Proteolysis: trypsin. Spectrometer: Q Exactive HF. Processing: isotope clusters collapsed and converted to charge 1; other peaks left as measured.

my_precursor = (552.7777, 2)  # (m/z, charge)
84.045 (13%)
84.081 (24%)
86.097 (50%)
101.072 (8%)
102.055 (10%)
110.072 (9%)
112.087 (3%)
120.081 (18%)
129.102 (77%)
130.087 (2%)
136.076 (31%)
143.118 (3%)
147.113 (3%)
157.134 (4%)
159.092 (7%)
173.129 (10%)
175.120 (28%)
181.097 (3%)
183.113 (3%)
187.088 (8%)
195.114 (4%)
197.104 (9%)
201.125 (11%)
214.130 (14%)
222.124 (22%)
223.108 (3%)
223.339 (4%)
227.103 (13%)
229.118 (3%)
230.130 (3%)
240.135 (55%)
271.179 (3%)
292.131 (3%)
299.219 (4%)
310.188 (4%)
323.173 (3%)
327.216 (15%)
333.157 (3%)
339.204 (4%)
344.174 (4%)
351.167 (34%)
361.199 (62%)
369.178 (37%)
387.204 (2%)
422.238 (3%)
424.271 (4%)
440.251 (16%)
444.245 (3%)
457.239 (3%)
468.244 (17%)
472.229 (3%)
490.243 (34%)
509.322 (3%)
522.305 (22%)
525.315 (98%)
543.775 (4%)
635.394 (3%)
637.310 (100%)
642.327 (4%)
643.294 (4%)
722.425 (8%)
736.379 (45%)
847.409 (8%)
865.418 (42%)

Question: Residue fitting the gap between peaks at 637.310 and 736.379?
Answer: The peaks are 99.069 apart, matching valine (V) with residue mass 99.068.

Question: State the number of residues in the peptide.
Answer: 8 amino acid residues.

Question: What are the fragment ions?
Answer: 175.120 is y1; 361.199 is y2; 490.243 is y3; 637.310 is y4; 736.379 is y5; 865.418 is y6; 240.135 is b2; 369.178 is b3; 468.244 is b4; 344.174 is y2-NH3; 472.229 is y3-H2O; 847.409 is y6-H2O; 222.124 is b2-H2O; 223.108 is b2-NH3; 351.167 is b3-H2O; 84.045 is a1; 440.251 is a4; 543.775 is prec-H2O^2; 201.125 is int. EV-CO; 229.118 is int. EV; 84.081 is imm(K-NH3); 101.072 is imm(Q); 102.055 is imm(E); 112.087 is imm(R-NH3); 120.081 is imm(F); 159.092 is imm(W)

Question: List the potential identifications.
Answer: [-17.0265]-QKEVFEWR
Estimated confidence: near certain

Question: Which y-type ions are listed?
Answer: y1, y2, y3, y4, y5 and y6.

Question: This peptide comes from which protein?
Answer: Succinate--CoA ligase [ADP-forming] subunit beta, mitochondrial (VDGE_07511, A0A444RKR8), residues 270 to 277; number of other genes with the same peptide: 1.